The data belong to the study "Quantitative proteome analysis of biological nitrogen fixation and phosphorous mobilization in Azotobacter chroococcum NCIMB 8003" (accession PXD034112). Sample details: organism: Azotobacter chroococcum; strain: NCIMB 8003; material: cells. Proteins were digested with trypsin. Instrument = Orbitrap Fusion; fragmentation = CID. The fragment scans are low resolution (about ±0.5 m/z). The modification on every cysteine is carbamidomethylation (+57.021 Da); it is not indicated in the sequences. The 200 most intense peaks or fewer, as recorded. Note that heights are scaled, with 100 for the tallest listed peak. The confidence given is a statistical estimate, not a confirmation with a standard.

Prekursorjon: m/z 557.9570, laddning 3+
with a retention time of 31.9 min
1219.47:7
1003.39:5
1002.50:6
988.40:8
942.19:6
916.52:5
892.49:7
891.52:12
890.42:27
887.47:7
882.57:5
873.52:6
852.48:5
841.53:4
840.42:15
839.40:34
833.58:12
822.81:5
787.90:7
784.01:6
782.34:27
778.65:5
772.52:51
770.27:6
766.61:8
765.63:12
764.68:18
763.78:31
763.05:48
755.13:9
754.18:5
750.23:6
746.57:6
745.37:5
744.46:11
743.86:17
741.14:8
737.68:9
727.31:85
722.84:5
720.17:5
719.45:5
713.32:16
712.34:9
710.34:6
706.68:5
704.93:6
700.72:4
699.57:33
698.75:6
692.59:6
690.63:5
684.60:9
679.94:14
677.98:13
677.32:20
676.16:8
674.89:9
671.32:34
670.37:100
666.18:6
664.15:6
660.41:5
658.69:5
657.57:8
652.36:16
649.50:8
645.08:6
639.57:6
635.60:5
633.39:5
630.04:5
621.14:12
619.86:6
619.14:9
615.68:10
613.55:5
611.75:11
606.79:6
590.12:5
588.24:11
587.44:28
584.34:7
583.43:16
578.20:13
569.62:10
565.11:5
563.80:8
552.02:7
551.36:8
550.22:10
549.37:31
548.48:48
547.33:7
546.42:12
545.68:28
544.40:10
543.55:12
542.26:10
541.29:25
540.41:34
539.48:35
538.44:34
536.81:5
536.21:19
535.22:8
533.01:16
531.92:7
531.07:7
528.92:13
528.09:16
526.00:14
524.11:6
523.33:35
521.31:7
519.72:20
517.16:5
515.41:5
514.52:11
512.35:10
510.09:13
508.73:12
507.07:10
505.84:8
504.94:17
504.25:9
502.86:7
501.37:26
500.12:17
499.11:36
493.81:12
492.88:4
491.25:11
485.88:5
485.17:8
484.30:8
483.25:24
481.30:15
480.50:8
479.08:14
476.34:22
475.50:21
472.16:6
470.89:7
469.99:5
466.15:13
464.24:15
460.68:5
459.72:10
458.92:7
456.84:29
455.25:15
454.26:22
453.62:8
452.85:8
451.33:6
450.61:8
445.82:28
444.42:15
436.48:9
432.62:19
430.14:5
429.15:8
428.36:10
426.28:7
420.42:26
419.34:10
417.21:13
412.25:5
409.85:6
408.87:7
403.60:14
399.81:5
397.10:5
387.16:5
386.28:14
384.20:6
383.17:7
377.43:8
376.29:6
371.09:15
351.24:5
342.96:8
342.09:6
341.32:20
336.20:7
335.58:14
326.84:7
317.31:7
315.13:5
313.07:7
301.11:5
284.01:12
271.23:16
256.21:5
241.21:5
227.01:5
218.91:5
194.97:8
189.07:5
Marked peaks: 341.32: y3 | 454.26: y4 | 583.43: y5 | 670.37: y6 | 417.21: y7(2+) | 890.42: y8 | 445.82: y8(2+) | 587.44: y11(2+) | 772.52: y14(2+) | 386.28: b3 | 782.34: b7 | 839.40: b8 | 420.42: b8(2+) | 1002.50: b9 | 763.78: b14(2+) | 652.36: y6-18 | 481.30: b4-18 | 387.16: b3 iso1 | 584.34: y5 iso1 | 671.32: y6 iso1 | 840.42: b8 iso1 | 891.52: y8 iso1
Match: KEQLGPEGYSELGHK
Reliability: very high
Lower-ranked matches: none
Modified residues: none
Chemical formula: C73H114N20O25
Theoretical neutral mass: 1670.8264 Da
Bond coverage: 10 of 14
Measured neutral mass: 1670.849 Da